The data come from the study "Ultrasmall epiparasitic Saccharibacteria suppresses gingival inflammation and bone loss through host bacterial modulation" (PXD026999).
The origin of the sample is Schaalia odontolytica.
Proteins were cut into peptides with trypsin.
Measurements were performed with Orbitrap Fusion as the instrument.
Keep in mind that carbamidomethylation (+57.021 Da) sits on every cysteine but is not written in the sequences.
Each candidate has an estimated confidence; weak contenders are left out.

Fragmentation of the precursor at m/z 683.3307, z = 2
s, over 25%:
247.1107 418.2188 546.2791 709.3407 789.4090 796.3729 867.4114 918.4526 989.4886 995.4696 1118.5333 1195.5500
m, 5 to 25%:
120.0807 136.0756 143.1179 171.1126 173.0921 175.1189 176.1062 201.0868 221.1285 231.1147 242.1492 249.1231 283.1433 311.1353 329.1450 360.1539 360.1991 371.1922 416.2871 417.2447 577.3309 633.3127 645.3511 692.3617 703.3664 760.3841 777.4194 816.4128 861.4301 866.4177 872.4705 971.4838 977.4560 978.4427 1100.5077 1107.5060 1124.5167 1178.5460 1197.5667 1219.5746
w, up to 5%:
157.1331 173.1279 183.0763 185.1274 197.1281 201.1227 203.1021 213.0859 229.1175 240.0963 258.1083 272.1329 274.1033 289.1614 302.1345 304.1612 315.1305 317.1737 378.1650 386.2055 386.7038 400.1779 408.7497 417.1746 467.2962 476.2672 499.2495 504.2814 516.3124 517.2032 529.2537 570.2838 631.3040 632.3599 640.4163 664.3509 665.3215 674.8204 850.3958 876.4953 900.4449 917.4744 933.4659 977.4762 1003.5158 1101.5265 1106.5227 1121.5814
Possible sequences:
  AVAEQASYWANR: 0.99
Mods: none | Elemental formula: C60H88N18O19 | Theoretical neutral mass: 1364.6473 Da | Precursor error: -0.3 ppm | Backbone bonds with an ion: 10 of 11 | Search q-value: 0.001 | Residues whose order the peaks leave open: A1-V2
Labelled peaks: 136.0756 -> imm. Y, 143.1179 -> a2, 171.1126 -> b2, 173.0921 -> int. AE-CO, 175.1189 -> y1, 183.0763 -> int. AE-H2O, 201.0868 -> int. AE, 240.0963 -> int. EQ-H2O, 242.1492 -> b3, 258.1083 -> int. EQ, 272.1329 -> y2-NH3, 289.1614 -> y2, 311.1353 -> int. AEQ-H2O, 329.1450 -> int. AEQ, 360.1991 -> y3, 371.1922 -> b4, 499.2495 -> b5, 529.2537 -> y4-NH3, 546.2791 -> y4, 570.2838 -> b6, 674.8204 -> precursor-NH3^2, 709.3407 -> y5, 796.3729 -> y6, 867.4114 -> y7, 977.4560 -> y8-H2O, 978.4427 -> y8-NH3, 995.4696 -> y8, 1124.5167 -> y9, 1195.5500 -> y10